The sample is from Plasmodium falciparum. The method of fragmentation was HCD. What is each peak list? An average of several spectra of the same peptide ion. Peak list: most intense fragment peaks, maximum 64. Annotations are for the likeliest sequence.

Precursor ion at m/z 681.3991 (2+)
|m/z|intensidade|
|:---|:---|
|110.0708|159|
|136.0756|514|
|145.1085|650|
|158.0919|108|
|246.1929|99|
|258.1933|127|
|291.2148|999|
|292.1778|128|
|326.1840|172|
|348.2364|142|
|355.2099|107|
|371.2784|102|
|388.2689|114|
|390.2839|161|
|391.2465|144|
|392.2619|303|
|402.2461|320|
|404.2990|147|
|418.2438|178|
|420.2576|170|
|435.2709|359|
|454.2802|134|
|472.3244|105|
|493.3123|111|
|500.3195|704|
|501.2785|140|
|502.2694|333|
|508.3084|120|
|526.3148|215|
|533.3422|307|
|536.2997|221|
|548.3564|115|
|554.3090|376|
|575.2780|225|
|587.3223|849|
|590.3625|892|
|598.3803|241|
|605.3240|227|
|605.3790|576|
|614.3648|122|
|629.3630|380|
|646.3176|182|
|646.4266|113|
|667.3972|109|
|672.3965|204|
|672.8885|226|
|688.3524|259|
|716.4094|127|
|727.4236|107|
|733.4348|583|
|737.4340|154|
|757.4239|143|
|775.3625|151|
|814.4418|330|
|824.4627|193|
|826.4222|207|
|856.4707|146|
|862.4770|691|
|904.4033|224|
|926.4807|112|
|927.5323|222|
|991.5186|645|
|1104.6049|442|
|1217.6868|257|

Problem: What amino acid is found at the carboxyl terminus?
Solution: R (arginine).

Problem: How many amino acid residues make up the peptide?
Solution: Its length is 10 residues.

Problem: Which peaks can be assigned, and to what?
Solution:
y3 +FLR	435.27
y4 +I	548.36
y5 +G	605.38
y6 +Q	733.43
y7 +E	862.48
y8 +E	991.52
y9 +L	1104.60
b1 +(+144.10)-L	258.19
b2 +L	371.28
b3 +E	500.32
b4 +E	629.36
b5 +Q	757.42
b6 +G	814.44
b7 +I	927.53
y1-NH3	158.09
y3-NH3	418.24
y6-NH3	716.41
a3	472.32
p-H2O++	672.40
p-NH3++	672.89
cleaved tag	145.11

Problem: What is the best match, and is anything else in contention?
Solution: (+144.10)-LLEEQGIFLR
Confidence: 0.99

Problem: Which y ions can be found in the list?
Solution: y3, y4, y5, y6, y7, y8 and y9.